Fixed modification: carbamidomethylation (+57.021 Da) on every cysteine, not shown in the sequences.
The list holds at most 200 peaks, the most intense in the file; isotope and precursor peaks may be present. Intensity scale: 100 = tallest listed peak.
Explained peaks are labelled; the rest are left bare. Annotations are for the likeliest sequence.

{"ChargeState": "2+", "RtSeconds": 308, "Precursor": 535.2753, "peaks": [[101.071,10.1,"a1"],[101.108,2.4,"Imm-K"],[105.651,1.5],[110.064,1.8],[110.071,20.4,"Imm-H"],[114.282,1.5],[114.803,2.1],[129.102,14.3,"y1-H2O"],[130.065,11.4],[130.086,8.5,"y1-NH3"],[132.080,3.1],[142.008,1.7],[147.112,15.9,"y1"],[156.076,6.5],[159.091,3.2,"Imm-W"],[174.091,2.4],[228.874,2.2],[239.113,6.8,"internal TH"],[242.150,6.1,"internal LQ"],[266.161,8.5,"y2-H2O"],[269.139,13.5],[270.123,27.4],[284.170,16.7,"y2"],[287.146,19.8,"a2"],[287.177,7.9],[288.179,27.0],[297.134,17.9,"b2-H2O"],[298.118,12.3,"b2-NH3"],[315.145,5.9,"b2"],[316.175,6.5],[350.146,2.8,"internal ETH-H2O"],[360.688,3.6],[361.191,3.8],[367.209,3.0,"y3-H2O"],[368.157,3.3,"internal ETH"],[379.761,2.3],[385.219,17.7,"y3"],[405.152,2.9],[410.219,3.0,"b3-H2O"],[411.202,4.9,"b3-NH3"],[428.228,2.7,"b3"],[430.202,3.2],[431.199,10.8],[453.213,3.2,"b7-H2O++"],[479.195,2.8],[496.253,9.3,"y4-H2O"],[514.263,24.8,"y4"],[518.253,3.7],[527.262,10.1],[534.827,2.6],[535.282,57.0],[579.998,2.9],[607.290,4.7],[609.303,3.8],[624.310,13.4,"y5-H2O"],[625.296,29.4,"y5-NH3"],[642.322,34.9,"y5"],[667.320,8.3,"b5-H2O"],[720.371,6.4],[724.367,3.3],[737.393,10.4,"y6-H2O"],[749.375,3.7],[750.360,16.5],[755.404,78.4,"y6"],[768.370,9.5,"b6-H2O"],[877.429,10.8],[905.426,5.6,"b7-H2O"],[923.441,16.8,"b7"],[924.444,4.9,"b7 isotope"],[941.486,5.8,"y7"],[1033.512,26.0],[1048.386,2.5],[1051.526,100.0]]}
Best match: QWLQETHK, 99%
Modifications: none
Calculated mass: 1068.5352 Da
Precursor mass error: +0.8 ppm
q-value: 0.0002
Observed mass: 1068.536 Da

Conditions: Digestion was done with trypsin. Spectra were acquired on Orbitrap Fusion Lumos.